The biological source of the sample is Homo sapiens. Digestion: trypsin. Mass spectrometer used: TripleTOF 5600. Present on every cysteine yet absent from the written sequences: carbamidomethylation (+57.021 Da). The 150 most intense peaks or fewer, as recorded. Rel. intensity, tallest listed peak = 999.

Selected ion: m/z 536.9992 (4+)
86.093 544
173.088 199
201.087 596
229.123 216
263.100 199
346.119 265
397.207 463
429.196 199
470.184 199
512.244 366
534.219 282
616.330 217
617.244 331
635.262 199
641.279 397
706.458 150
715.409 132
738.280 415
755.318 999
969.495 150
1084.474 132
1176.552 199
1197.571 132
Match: TAFDEAIAELDTLNEDSYK (highly likely, 90%)
PTMs: none | Molecular formula: C93H141N21O37 | Calculated monoisotopic mass: 2143.9797 Da | Bond coverage: 8 of 18 | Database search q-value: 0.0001 | Source protein: 14-3-3 protein theta (YWHAQ, P27348) | Protein positions: 194-212 | Protein's organism: Homo sapiens | Precursor neutral mass: 2143.968 Da | Order not fixed by the main ion series: T1-A6, I7-E9, T12-L13, S17-K19
Explained peaks: int EA 201.087 | int FD 263.100 | y3 397.207 | int DEAI 429.196 | y4 512.244 | b6-H2O 617.244 | b6 635.262 | y5 641.279 | y6-NH3 738.280 | y6 755.318 | y9 1084.474 | b11 1176.552 | y10 1197.571